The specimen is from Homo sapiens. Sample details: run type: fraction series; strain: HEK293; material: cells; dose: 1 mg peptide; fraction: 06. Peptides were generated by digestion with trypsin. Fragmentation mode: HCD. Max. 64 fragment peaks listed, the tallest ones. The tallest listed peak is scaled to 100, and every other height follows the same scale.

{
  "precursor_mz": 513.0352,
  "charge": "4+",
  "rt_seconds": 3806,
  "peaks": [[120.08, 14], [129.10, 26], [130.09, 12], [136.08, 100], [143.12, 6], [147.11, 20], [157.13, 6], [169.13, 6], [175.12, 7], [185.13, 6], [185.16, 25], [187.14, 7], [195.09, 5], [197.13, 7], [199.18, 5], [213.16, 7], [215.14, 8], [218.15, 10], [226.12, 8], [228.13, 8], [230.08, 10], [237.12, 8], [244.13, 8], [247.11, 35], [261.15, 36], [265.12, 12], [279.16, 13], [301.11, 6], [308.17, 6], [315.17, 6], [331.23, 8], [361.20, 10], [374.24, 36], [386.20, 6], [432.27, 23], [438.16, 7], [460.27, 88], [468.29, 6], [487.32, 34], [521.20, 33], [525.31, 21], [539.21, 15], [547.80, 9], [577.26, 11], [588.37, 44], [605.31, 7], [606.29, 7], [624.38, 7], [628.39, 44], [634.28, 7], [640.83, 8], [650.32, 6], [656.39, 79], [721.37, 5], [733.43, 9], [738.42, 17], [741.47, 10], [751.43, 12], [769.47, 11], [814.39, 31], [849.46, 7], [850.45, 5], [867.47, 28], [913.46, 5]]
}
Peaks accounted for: y1 at 147.11, y2 at 218.15, y3 at 331.23, y4 at 468.29, y5 at 525.31, y6 at 624.38, y7 at 738.42, y8 at 867.47, y11 2+ at 547.80, y12 2+ at 605.31, y13 2+ at 640.83, b3 at 361.20, b4 at 460.27, b5 2+ at 279.16, b6 at 656.39, b7 at 769.47, y1-H2O at 129.10, y1-NH3 at 130.09, a4 at 432.27, a6 at 628.39, a7 at 741.47, GGI internal at 228.13, DGG internal at 230.08, ADGG internal at 301.11, GHI internal at 308.17, imm. F at 120.08
Candidate: RFGVPVIADGGIQ(deam)NVGHIAK - very likely
Modified residues: deamidation on Q13
Calculated monoisotopic mass: 2048.1167 Da
Intensity explained: 46%
Backbone bonds with an ion: 15 of 19
Precursor neutral mass: 2048.112 Da
Residues the ladder does not order: R1-G3, G10-I12